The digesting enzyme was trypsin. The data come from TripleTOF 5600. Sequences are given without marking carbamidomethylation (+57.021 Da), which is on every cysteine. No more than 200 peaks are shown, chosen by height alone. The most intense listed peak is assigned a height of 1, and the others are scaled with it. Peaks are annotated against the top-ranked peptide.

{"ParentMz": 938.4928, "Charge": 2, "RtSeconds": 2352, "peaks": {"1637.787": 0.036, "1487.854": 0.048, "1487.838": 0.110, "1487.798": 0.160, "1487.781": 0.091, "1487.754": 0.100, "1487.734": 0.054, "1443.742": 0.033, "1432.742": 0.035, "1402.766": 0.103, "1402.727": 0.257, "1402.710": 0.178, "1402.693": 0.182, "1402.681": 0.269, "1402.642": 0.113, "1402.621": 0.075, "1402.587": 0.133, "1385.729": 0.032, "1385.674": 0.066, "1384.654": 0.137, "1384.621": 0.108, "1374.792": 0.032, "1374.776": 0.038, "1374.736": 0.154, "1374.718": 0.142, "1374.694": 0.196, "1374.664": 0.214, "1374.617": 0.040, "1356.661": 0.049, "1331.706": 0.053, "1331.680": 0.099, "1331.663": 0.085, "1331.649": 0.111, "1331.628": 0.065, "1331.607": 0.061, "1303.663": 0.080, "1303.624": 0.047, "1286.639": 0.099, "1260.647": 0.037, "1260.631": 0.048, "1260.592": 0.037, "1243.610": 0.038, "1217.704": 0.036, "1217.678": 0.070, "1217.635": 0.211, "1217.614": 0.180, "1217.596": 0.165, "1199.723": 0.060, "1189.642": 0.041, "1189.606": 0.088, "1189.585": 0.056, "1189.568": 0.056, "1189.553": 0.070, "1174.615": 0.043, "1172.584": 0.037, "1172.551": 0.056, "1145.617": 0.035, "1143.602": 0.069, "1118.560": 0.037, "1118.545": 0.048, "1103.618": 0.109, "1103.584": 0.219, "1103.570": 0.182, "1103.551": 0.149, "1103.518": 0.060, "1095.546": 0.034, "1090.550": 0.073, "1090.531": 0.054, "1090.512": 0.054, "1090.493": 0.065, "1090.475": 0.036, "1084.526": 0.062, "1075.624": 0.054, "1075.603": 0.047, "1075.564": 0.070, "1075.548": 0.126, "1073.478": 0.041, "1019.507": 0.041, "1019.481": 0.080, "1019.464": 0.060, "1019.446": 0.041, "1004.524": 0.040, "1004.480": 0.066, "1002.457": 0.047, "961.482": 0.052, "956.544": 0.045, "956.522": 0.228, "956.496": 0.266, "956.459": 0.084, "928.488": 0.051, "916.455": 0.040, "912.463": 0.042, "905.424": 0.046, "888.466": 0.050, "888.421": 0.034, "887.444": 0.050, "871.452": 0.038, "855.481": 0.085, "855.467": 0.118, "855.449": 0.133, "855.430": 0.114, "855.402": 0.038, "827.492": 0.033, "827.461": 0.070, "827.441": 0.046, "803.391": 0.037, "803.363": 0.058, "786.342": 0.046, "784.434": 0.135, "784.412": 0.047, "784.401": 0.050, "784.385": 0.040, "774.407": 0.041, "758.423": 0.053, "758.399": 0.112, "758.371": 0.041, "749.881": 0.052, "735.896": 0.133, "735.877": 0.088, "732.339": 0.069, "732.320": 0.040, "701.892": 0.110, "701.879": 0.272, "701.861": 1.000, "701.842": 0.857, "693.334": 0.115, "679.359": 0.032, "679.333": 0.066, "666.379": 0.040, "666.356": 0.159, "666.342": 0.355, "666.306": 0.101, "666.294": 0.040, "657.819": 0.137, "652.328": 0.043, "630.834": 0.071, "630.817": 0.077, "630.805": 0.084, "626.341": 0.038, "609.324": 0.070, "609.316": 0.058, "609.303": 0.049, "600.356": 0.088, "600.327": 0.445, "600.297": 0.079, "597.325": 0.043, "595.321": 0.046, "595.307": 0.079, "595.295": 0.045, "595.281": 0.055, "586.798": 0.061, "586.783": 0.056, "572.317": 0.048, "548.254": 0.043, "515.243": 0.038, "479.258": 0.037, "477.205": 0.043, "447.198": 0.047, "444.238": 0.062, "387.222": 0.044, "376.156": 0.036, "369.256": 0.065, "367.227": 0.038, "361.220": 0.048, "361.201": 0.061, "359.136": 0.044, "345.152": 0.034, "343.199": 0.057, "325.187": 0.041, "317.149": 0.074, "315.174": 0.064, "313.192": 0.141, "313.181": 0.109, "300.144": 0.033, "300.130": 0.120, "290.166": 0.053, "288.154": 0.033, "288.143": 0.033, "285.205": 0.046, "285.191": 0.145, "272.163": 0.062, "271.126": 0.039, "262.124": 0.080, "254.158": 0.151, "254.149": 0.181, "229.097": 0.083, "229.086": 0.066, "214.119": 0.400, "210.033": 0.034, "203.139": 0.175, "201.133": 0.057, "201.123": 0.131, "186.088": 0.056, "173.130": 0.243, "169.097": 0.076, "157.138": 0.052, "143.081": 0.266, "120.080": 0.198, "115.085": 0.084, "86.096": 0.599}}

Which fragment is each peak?
  86.096 L/I immonium
  115.085 a2
  120.080 F immonium
  143.081 b2
  203.139 y2
  214.119 b3
  272.163 y3-H2O
  285.191 a4
  290.166 y3
  300.130 internal NNA
  313.192 b4
  343.199 y4-H2O
  361.201 y4
  447.198 internal FNNA
  600.297 b12-H2O++
  600.327 b6
  609.303 b12++
  657.819 b13-NH3++
  666.342 b13++
  679.359 b7-H2O
  693.334 b14-NH3++
  701.842 b14++
  749.881 b15-NH3++
  758.399 b15++
  784.412 b8
  827.461 a9
  855.449 b9
  956.496 b10
  1004.524 y10-NH3
  1075.548 y11-NH3
  1103.570 b11
  1217.614 b12
  1303.663 a13
  1331.649 b13
  1374.694 a14
  1384.654 b14-H2O
  1402.693 b14
  1432.742 y14

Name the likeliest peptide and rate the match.
AAAVMRPSATFNNAIASLA
How sure: confident

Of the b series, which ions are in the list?
b2, b3, b4, b6, b8, b9, b10, b11, b12, b13, b14 and b15.